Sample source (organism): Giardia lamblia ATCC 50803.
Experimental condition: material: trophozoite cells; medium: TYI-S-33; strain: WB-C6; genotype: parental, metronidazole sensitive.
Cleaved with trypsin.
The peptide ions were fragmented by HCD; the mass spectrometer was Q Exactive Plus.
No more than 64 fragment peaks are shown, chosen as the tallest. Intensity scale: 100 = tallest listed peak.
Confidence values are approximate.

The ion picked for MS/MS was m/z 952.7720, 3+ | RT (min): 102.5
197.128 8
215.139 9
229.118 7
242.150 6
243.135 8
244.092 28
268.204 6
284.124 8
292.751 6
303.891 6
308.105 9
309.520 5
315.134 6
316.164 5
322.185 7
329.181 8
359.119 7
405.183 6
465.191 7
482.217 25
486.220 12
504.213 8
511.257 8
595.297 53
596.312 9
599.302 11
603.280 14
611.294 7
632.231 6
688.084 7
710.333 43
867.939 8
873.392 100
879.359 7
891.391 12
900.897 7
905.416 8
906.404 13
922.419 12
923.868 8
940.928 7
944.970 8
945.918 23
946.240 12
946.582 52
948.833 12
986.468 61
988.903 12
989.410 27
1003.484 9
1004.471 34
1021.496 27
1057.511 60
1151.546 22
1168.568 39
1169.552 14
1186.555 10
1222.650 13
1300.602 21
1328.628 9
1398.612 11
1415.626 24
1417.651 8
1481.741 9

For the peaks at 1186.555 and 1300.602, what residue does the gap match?
A residue mass of 114.043, that of asparagine (N), matches the observed gap of 114.047.

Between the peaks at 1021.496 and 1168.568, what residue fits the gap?
The residue matching the gap of 147.072 is phenylalanine (F), residue mass 147.068.

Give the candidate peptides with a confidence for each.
{"QLVEHADEVFC[Carbamidomethyl]IDNEALYDIC[Carbamidomethyl]FR": "confident, 99%"}

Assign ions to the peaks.
322.185: y2; 482.217: y3; 595.297: y4; 710.333: y5; 873.392: y6; 986.468: y7; 1057.511: y8; 1186.555: y9; 1300.602: y10; 1415.626: y11; 242.150: b2; 922.419: b8; 1021.496: b9; 511.257: b9^2; 1168.568: b10; 465.191: y3-NH3; 1169.552: y9-NH3; 1398.612: y11-NH3; 905.416: b8-NH3; 1003.484: b9-H2O; 1004.471: b9-NH3; 1151.546: b10-NH3; 891.391: b15-H2O^2; 229.118: VE internal; 244.092: NE internal; 308.105: FC[Carbamidomethyl] internal; 359.119: DNE internal

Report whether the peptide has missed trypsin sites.
None present.

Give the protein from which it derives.
Tubulin beta chain (P05304, Giardia intestinalis), residues 191 to 213 (other genes whose proteins hold it: 4).

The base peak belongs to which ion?
The ion y6 accounts for m/z 873.392: the last 6 residues (YDICFR), charge 1+.